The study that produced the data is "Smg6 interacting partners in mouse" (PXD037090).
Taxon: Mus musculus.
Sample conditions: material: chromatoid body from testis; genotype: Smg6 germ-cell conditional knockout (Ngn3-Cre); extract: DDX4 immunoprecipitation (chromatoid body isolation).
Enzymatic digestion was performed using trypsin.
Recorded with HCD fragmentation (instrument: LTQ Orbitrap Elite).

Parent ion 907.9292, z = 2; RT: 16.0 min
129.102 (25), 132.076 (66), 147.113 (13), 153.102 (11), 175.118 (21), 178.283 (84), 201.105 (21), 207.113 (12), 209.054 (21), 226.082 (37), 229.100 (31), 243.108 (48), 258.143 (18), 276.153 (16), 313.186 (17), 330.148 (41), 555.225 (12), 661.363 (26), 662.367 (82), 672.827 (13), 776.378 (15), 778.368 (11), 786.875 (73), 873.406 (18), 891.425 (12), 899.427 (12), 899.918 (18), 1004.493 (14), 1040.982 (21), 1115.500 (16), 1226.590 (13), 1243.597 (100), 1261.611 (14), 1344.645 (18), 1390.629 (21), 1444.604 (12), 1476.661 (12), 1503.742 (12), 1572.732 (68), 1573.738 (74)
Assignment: NQPMTPEAVRDNWEK (0.90)
Mods: none
Chemical formula: C77H119N23O26S
Monoisotopic mass: 1813.8417 Da
Precursor mass error: +1.2 ppm
Explained intensity: 49%
Bonds covered: 5 of 14
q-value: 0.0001
Source protein: Peroxisomal multifunctional enzyme type 2 (Hsd17b4, P51660)
Position in protein: 261-275
Protein's organism: Mus musculus
Precursor neutral mass: 1813.844 Da
Assignments: {"147.11": "y1", "276.15": "y2", "1243.60": "y10", "1344.65": "y11", "672.83": "y11(2+)", "1572.73": "y13", "786.88": "y13(2+)", "243.11": "b2", "129.10": "y1-H2O", "258.14": "y2-H2O", "778.37": "y13-NH3(2+)", "226.08": "b2-NH3", "555.23": "b5-NH3", "330.15": "internal-PMT", "1573.74": "y13+i"}